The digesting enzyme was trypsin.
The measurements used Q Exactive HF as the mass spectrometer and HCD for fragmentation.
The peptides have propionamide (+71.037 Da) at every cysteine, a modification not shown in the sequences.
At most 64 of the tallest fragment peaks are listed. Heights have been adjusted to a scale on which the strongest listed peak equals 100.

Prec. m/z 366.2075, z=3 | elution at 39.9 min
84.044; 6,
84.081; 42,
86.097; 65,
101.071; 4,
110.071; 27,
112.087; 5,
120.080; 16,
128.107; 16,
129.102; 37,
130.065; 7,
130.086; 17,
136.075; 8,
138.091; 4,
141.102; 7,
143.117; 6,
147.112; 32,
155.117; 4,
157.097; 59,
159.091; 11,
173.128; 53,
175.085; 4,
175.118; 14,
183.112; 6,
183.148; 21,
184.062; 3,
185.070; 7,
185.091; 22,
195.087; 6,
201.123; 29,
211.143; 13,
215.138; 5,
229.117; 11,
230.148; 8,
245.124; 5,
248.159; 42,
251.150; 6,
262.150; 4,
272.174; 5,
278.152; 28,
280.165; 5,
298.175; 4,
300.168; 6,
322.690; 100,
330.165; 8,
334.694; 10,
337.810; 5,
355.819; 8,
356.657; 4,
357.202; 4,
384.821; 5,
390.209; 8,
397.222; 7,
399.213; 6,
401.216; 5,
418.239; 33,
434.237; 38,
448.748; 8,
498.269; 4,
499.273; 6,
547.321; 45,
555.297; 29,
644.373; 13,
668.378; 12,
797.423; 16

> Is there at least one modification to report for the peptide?
No, nothing to report.

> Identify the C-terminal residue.
Arginine, written R.

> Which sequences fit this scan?
1) VTVEIHGVSR (99%)

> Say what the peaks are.
84.044 [immonium E-H2O], 86.097 [immonium L/I], 110.071 [immonium H], 112.087 [immonium R-NH3], 173.128 [a2], 175.118 [y1], 183.112 [b2-H2O], 201.123 [b2], 245.124 [y2-NH3], 262.150 [y2], 278.152 [y5(2+)], 330.165 [internal-TVE], 334.694 [y6(2+)], 390.209 [y7-H2O(2+)], 399.213 [y7(2+)], 401.216 [y4-NH3], 418.239 [y4], 448.748 [y8(2+)], 499.273 [y9(2+)], 555.297 [y5], 668.378 [y6], 797.423 [y7]

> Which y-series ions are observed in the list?
y1, y2, y4, y5, y6, y7, y8 and y9.

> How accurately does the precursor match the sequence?
The error is -2.7 ppm relative to the theoretical m/z of 366.2085.

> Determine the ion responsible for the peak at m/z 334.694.
The peak at m/z 334.694 is assigned to y6(2+), which represents the last 6 residues (IHGVSR), charge 2+.

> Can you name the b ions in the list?
b2.